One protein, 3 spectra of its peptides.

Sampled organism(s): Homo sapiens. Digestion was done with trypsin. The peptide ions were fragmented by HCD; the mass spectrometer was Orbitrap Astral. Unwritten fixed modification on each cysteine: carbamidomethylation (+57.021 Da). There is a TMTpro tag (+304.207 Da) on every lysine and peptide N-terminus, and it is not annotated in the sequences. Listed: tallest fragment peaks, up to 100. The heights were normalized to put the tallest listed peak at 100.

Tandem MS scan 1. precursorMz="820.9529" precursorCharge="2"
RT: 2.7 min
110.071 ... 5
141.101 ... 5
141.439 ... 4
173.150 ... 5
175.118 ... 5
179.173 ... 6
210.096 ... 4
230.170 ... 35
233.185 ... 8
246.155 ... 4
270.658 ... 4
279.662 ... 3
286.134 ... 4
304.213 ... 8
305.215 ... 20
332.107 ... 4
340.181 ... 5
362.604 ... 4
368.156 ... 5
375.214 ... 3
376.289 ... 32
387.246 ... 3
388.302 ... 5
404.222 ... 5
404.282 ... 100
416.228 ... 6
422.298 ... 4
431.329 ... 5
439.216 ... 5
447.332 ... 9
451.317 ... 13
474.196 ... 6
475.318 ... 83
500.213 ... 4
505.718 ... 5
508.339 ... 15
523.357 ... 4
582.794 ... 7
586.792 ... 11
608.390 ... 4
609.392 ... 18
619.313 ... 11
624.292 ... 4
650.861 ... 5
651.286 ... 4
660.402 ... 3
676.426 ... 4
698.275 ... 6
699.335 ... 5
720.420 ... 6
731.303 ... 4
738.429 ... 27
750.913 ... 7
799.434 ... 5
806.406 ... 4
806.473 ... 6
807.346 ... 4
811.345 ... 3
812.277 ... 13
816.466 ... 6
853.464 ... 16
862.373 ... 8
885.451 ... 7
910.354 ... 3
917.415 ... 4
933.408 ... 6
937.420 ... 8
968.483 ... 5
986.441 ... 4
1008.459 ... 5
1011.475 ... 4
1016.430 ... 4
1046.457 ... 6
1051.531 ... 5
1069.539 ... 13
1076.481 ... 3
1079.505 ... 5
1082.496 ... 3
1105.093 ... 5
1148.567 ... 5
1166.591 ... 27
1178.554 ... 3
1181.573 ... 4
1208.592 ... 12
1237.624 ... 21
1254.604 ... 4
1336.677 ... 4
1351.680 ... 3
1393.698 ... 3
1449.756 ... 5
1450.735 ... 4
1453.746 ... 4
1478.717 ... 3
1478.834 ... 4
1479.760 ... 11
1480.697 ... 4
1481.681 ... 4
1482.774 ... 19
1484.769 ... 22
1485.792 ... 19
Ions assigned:
  451.317 y1
  508.339 y2
  609.392 y3
  738.429 y4
  853.464 y5
  968.483 y6
  1069.539 y7
  1166.591 y8
  1237.624 y9
  619.313 y9++
  404.282 b1
  475.318 b2
  720.420 y4-H2O
  1051.531 y7-H2O
  1148.567 y8-H2O
  885.451 b6-H2O
  376.289 a1
  447.332 a2
  332.107 internal TDD
  305.215 tag ion
Best hit: VAPTDDETGK [99%]

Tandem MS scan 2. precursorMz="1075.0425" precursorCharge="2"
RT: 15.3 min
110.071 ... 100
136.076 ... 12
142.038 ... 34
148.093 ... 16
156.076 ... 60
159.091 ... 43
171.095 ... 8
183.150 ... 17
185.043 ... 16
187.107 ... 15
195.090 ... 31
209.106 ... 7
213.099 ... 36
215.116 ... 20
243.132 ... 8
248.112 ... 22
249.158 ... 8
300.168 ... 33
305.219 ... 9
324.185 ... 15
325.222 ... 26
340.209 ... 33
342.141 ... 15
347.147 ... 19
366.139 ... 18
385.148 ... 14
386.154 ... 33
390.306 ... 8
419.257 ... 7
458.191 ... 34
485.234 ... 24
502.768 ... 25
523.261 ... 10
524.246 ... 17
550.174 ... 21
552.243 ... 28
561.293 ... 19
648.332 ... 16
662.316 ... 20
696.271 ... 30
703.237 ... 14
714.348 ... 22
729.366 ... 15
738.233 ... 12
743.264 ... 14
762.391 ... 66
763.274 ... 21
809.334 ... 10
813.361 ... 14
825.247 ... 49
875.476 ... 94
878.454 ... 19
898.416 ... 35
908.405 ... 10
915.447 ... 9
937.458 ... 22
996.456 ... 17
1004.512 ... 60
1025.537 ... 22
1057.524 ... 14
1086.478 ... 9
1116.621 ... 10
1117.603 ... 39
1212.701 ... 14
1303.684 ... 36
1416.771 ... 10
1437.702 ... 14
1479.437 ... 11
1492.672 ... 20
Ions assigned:
  156.076 y1
  213.099 y2
  342.141 y3
  419.257 b1
  762.391 b4
  875.476 b5
  1004.512 b6
  1117.603 b7
  1303.684 b8
  1416.771 b9
  552.243 y5-H2O
  110.071 imm(H)
  136.076 imm(Y)
  159.091 imm(W)
Best hit: NVEDIELWLYEVEGH [99%]

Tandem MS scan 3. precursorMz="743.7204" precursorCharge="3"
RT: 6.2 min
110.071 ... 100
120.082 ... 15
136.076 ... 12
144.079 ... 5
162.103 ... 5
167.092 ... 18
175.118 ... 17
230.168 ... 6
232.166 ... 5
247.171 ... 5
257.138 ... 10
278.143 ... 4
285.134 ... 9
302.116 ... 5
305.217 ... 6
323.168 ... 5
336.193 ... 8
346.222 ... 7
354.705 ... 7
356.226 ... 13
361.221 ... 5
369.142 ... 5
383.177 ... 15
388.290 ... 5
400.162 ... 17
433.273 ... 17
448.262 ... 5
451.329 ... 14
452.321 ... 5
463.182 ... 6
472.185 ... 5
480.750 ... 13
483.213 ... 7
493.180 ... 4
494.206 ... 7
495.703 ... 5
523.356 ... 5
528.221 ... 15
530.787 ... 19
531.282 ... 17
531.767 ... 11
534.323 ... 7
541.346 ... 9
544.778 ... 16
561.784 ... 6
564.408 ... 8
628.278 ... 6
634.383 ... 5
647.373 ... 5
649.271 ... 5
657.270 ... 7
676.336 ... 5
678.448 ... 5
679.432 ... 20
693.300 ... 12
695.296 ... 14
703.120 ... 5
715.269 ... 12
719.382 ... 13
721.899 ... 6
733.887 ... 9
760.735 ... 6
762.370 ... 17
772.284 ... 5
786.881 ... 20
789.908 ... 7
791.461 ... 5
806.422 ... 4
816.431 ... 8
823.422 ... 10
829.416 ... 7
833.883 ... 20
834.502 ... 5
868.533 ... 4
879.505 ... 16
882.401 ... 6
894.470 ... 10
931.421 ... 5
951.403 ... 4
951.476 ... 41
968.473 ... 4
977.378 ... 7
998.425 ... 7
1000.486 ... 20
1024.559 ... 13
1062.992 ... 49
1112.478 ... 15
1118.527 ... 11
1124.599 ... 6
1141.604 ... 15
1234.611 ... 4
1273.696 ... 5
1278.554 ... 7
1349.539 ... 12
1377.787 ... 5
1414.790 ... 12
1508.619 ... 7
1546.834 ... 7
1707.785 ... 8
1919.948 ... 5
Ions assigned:
  564.408 y2
  679.432 y3
  879.505 y5
  1141.604 y7
  433.273 b1
  823.422 b4
  894.470 b5
  951.476 b6
  544.778 b7++
  791.461 y4-NH3
  1124.599 y7-NH3
  400.162 internal HFD
  463.182 internal FDAE
  110.071 imm(H)
  120.082 imm(F)
  305.217 tag ion
Best hit: QFQDAGHFDAEN(+0.98)IK [95%]

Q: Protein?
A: Spectrin alpha chain, non-erythrocytic 1 (SPTAN1, Q13813).